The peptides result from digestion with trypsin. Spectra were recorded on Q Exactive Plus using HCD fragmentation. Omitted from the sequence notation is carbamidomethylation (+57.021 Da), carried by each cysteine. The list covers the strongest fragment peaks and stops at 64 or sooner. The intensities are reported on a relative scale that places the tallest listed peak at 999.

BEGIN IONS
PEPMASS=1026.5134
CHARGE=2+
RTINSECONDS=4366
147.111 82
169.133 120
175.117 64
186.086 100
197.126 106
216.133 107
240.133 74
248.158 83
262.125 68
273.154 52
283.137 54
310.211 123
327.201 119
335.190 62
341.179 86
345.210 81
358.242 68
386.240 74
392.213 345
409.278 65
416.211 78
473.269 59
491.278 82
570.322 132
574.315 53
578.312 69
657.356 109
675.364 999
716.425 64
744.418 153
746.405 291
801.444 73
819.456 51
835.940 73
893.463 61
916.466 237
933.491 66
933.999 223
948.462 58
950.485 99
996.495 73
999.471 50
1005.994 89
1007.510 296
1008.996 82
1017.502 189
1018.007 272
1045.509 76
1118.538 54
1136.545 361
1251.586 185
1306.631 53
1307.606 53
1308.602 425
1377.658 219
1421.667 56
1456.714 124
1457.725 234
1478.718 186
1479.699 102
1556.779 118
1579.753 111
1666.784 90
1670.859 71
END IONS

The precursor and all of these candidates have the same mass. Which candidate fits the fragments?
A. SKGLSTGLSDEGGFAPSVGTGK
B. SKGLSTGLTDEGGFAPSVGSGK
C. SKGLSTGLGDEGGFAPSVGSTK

Chosen: C (SKGLSTGLGDEGGFAPSVGSTK). The number of matched b and y ions is 12 for A, 12 for B and 29 for C.

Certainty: 0.99
Annotated peaks:
y1	147.111
y2	248.158
y3	335.190
y4	392.213
y5	491.278
y6	578.312
y7	675.364
y8	746.405
y9	893.463
y10	950.485
y11	1007.510
y12	1136.545
y13	1251.586
y14	1308.602
y15	1421.667
y16	1478.718
y17	1579.753
y18	1666.784
b2	216.133
b3	273.154
b4	386.240
b5	473.269
b6	574.315
b8	744.418
b9	801.444
b10	916.466
b11	1045.509
b14	1306.631
b15	1377.658
y7-H2O	657.356
y12-H2O	1118.538
b16-H2O	1456.714
a4	358.242
a8	716.425
precursor-H2O++	1017.502
precursor-NH3++	1018.007
internal PSVG	341.179